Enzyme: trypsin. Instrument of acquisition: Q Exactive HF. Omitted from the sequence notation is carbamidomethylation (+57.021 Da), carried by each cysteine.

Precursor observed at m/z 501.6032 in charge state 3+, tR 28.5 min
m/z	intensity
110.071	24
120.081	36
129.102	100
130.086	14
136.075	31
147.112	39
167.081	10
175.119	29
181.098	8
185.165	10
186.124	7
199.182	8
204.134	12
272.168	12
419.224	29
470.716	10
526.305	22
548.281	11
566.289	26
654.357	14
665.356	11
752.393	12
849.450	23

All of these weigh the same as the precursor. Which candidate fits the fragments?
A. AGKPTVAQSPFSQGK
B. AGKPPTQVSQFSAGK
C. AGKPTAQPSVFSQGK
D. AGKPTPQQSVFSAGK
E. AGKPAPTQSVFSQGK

AGKPTAQPSVFSQGK, candidate C. b and y ions matched: 4 for A, 2 for B, 9 for C, 2 for D and 6 for E.

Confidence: 99%
Peaks accounted for:
m/z 129.102: y1-H2O
m/z 147.112: y1
m/z 120.081: b3-H2O++
m/z 419.224: y4
m/z 566.289: y5
m/z 849.450: y8
m/z 526.305: b6
m/z 130.086: y1-NH3
m/z 654.357: b7
m/z 204.134: y2
m/z 752.393: y7
m/z 665.356: y6
m/z 548.281: y5-H2O
m/z 186.124: y2-H2O